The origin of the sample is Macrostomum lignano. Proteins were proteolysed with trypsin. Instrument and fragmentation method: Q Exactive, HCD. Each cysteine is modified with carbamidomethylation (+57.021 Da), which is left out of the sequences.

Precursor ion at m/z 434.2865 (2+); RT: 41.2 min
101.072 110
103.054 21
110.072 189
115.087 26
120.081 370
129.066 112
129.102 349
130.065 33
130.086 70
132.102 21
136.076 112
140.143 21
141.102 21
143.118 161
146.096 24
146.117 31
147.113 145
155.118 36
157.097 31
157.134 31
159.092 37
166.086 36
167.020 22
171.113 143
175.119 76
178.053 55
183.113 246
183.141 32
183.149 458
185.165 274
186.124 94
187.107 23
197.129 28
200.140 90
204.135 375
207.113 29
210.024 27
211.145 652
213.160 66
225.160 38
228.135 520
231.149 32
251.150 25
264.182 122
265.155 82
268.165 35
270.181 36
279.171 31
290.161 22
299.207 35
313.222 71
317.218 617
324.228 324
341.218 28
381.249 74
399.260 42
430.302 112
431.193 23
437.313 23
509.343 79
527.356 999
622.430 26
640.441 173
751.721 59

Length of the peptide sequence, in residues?
9 residues long.

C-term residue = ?
K (lysine).

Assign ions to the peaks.
101.072 → a2
129.066 → b2
129.102 → y1-H2O
130.086 → y1-NH3
143.118 → LG-CO internal
147.113 → y1
157.097 → GV internal
171.113 → LG internal
183.149 → IP-CO internal
185.165 → VI-CO internal
186.124 → y2-H2O
187.107 → y2-NH3
200.140 → a3
204.135 → y2
211.145 → IP internal
213.160 → VI internal
228.135 → b3
264.182 → y5^2+
270.181 → GVI internal
299.207 → y3-H2O
313.222 → a4
317.218 → y3
324.228 → IPL internal
341.218 → b4
381.249 → PLLG internal
430.302 → y4
437.313 → IPLL internal
527.356 → y5
640.441 → y6

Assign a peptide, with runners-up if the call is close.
{"AGVIPLLGK": "high"}